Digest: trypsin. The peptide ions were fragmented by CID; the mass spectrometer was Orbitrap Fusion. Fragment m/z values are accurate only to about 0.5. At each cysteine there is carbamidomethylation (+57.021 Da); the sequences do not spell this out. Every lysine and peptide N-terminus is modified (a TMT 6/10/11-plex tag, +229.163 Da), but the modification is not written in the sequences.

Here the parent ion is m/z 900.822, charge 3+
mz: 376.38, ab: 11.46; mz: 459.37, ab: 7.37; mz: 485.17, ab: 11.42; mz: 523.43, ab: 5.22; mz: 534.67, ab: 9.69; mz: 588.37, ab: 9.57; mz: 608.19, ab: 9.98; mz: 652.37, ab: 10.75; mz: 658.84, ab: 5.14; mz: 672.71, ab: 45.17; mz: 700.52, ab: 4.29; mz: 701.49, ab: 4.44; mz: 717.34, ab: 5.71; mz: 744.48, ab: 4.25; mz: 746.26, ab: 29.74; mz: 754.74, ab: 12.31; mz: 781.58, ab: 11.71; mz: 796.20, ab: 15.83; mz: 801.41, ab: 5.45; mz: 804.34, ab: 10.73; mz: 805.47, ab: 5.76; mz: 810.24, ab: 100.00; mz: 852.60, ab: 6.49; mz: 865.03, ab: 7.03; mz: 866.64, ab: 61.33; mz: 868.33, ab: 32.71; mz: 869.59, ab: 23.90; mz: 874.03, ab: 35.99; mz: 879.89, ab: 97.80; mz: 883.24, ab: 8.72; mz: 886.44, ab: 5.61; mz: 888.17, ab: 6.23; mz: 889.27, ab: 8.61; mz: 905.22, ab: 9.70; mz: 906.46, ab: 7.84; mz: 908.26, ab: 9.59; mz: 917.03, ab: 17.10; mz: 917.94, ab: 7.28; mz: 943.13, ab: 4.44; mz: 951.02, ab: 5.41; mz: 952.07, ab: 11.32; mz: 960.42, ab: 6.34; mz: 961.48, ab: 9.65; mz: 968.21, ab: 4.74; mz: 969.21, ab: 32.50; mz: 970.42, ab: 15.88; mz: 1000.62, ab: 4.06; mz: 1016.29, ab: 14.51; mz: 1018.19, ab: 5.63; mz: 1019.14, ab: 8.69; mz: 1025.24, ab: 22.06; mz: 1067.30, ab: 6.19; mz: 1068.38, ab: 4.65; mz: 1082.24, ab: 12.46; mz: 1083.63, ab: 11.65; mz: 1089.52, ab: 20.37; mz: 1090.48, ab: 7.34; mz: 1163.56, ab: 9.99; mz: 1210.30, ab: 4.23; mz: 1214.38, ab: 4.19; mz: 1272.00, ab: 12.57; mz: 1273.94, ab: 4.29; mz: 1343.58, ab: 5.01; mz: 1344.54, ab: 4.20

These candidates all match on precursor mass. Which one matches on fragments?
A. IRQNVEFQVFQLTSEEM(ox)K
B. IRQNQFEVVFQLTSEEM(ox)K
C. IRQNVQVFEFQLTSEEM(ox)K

IRQNVQVFEFQLTSEEM(ox)K, option C. Per candidate, the matched b and y ions number 19 for A, 21 for B and 24 for C.

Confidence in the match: 0.99
Fragment annotation: 376.38 y1, 523.43 y2, 652.37 y3, 781.58 y4, 868.33 y5, 969.21 y6, 534.67 b7++, 608.19 b8++, 1343.58 b9, 672.71 b9++, 746.26 b10++, 810.24 b11++, 866.64 b12++, 917.03 b13++, 960.42 b14++, 1025.24 b15++, 1089.52 b16++, 1163.56 b17++, 908.26 b13-H2O++, 1016.29 b15-H2O++, 485.17 y6++ or b6++, 1344.54 b9 isotope